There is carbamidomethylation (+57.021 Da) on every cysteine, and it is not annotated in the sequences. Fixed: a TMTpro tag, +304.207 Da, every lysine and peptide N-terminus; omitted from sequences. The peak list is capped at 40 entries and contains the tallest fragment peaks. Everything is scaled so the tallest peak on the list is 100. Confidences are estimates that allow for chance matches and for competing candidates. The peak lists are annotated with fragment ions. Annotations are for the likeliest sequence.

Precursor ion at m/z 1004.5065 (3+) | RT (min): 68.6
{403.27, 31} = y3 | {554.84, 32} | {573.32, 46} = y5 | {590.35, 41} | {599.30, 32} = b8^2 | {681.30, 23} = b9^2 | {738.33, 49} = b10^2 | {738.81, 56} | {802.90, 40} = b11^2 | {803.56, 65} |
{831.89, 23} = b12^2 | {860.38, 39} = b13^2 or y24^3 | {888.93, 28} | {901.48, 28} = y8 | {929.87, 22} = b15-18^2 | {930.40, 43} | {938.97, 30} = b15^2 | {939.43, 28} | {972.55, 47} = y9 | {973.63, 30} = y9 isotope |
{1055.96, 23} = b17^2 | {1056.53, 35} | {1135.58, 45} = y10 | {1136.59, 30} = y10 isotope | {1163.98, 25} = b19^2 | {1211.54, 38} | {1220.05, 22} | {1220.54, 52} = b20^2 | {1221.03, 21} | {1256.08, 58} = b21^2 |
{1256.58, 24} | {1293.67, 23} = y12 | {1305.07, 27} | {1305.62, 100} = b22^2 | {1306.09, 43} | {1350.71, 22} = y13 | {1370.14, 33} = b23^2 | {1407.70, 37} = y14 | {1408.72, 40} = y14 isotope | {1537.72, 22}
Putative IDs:
- QVNHIETAYDEGGGTYANTIAVEVR | confident
Mods: only the fixed ones | Theoretical neutral mass: 3010.4957 Da | Mass error: +0.7 ppm | Bond coverage: 14 of 24 | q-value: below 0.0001 | Species: Streptomyces formicae | Residues the ladder does not order: Q1-A8, G14-T15, N18-T19, V24-R25

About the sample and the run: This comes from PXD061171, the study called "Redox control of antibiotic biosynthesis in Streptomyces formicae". Sample organism: Streptomyces formicae. Sample conditions: material: whole-cell biomass; medium: SFM agar; time: 5 days growth. The protease used was trypsin. The measurements used Orbitrap Eclipse as the mass spectrometer and CID for fragmentation. The fragment scans are low resolution (about ±0.5 m/z).